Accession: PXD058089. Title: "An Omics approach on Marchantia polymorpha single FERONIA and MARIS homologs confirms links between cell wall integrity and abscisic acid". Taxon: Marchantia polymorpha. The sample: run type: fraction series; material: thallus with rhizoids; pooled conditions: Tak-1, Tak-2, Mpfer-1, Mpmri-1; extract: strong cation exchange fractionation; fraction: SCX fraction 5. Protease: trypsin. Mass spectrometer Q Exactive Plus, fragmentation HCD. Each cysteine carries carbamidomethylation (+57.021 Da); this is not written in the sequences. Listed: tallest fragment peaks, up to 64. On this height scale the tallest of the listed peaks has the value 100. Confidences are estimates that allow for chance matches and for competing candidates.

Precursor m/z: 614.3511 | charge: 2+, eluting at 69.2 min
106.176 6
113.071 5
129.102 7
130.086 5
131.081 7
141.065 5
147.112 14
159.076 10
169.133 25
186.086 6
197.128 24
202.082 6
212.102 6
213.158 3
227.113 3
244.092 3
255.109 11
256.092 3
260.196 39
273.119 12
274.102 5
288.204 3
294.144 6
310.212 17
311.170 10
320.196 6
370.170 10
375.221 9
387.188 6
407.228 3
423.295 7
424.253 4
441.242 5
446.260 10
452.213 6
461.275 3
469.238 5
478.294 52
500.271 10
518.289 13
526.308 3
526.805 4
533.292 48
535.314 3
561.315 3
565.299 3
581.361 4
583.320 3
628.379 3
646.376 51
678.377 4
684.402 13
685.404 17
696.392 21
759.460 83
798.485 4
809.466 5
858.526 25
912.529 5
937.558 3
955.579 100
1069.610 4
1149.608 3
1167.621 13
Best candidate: ASNPVLLSADIK
Est. probability: 0.99
Molecular formula: C54H94N14O18; Error: +0.5 ppm; Intensity explained: 80%; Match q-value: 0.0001; From protein: Uncharacterized protein (AXG93_209s1180, A0A176VHK3); Residues: 757-768; Observed mass: 1226.688 Da
Peak assignments: y9 (955.579), y7 (759.460), y9^2 (478.294), y6 (646.376), y5 (533.292), y2 (260.196), internal PV-CO (169.133), y8 (858.526), internal PV (197.128), internal PVL (310.212), y1 (147.112), b3 (273.119), b3-H2O (255.109), b2 (159.076), y4 (446.260), internal NPV (311.170), b4 (370.170), y3 (375.221), internal PVLL (423.295), y1-H2O (129.102), a2 (131.081), internal NP (212.102), internal LSAD (387.188), internal SN (202.082), b5-NH3 (452.213), y1-NH3 (130.086), a5 (441.242), internal SAD (274.102), b5 (469.238), b2-H2O (141.065), y10-NH3^2 (526.805), b7-NH3 (678.377), internal PVLLSA (581.361), internal NPVL (424.253), b6-NH3 (565.299), y10^2 (535.314), y10-H2O^2 (526.308), b3-NH3 (256.092), internal VL (213.158)